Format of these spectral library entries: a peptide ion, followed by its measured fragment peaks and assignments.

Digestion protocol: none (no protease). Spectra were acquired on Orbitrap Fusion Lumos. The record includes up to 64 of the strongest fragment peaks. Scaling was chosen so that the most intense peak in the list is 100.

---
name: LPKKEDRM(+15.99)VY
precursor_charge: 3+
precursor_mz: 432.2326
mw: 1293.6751
mzs: [120.0807, 123.0916, 129.1021, 136.0756, 140.1180, 165.0545, 182.0808, 183.1488, 211.1443, 226.1546, 257.1969, 334.1791, 354.2496, 357.8687, 377.7132, 419.2299, 477.7709, 520.2853, 584.2842, 598.3172, 635.3134, 657.3653, 683.3813, 699.3122, 711.3780, 726.4233, 747.3861, 764.3568, 775.3743, 809.4639, 811.4799, 828.3541, 839.4705, 874.4401, 875.4836, 882.5121, 892.4507, 901.4526, 903.4672, 908.5284, 922.5430, 936.5258, 938.4377, 939.4301, 954.5072, 956.4482, 972.5359, 1000.5212, 1001.5056, 1003.5162, 1014.5353, 1018.5316, 1020.5455, 1021.6165, 1084.5417, 1085.6154, 1086.5454, 1099.5868, 1113.6049, 1117.5968, 1135.5896, 1163.5796, 1181.5952, 1230.6750]
intensities: [1.4, 1.4, 37.7, 16.2, 4.4, 8.7, 12.5, 2.5, 2.0, 18.5, 3.2, 1.2, 2.2, 1.6, 1.6, 2.7, 2.2, 4.9, 4.8, 2.9, 5.8, 1.1, 1.8, 6.7, 1.4, 2.1, 2.9, 18.9, 3.6, 3.1, 5.5, 19.8, 1.3, 1.2, 8.5, 4.5, 60.3, 12.1, 5.2, 21.3, 2.2, 16.9, 1.6, 2.3, 1.2, 54.2, 50.5, 25.7, 2.2, 4.9, 6.2, 6.2, 37.5, 5.1, 35.9, 12.7, 5.0, 8.9, 5.4, 93.7, 10.3, 7.1, 100.0, 2.6]
ion: [null, null, null, "immonium Y", null, null, "y1", "a2", "b2", null, null, null, "internal PKK", null, null, null, null, "y4-CH4SO", "y4", "internal PKKED", "y5-CH4SO", null, null, "y5", null, null, null, "y6-CH4SO", null, null, null, "y6", null, null, null, null, "y7-CH4SO", null, null, null, null, null, "y7-H2O", "y7-NH3", null, "y7", null, null, null, null, "b8", null, "y8-CH4SO", null, "y8", "a9", null, null, "b9", "y9-CH4SO", null, "y9-H2O", "y9", null]
Conf.: 99%